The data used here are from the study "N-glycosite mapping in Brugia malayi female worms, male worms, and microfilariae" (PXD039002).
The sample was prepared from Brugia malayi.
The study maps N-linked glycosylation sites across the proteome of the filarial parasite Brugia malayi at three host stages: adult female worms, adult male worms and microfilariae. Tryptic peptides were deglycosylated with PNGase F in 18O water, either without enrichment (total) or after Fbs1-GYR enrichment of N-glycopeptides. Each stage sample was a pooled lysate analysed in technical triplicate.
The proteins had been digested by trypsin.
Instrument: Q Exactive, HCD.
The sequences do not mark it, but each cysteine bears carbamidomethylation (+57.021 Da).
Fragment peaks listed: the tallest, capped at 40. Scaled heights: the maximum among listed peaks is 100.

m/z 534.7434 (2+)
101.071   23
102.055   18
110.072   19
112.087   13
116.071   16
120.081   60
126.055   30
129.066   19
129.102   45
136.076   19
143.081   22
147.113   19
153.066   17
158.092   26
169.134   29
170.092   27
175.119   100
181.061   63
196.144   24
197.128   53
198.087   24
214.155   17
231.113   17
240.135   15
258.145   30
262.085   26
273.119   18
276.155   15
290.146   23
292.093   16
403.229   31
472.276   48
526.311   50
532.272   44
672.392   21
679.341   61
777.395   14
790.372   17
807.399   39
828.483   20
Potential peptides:
1) NM[Oxidation]QFEIDR - 0.99
Matched intensity: 44%; Bond coverage: 6 of 7
Annotation:
175.12: y1
290.15: y2
403.23: y3
532.27: y4
679.34: y5
807.40: y6
262.09: b2
158.09: y1-NH3
273.12: y2-NH3
790.37: y6-NH3
198.09: b2-CH4SO
101.07: immonium Q
102.06: immonium E
112.09: immonium R-NH3
120.08: immonium F